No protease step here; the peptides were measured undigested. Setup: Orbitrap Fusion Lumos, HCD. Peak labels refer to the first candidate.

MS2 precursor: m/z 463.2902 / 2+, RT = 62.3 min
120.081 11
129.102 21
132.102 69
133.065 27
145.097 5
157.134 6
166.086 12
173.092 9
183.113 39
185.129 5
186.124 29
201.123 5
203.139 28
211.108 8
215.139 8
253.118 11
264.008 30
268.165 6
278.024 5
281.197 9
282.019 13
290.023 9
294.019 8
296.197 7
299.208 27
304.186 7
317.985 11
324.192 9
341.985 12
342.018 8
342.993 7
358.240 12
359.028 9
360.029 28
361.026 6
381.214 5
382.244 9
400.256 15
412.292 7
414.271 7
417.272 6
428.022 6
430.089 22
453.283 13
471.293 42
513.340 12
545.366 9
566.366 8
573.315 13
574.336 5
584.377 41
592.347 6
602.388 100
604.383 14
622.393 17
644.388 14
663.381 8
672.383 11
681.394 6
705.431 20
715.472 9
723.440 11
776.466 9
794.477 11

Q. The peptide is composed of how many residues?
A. The peptide is 9 residues long.

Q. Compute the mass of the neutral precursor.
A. 924.566 Da, i.e. (m/z − 1.00728) × 2.

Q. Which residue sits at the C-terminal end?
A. The residue is leucine or isoleucine (L/I).

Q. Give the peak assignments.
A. 602.388 = y6, 132.102 = y1, 584.377 = y6-H2O, 203.139 = y2, 299.208 = internal-KGL, 705.431 = b7-H2O, 622.393 = b6, 400.256 = internal-KGLT, 604.383 = b6-H2O, 723.440 = b7, 794.477 = b8, 324.192 = b3, 776.466 = b8-H2O, 304.186 = y3, 296.197 = a3, 417.272 = y4, 185.129 = y2-H2O

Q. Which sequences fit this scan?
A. (-17.03)-QIVKGLTAL, probability 85% / VLPQALTAL, probability 10%
Different peptides fit this precursor.

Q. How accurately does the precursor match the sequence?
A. The calculated value is m/z 463.2895, and the resulting error is +1.5 ppm.

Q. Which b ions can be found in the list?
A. b3, b6, b7 and b8.

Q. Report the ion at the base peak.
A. The m/z 602.388 peak is y6, meaning the last 6 residues (KGLTAL), charge 1+.

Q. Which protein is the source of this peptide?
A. Regulatory-associated protein of mTOR (RPTOR, Q8N122), residues 1251 to 1259.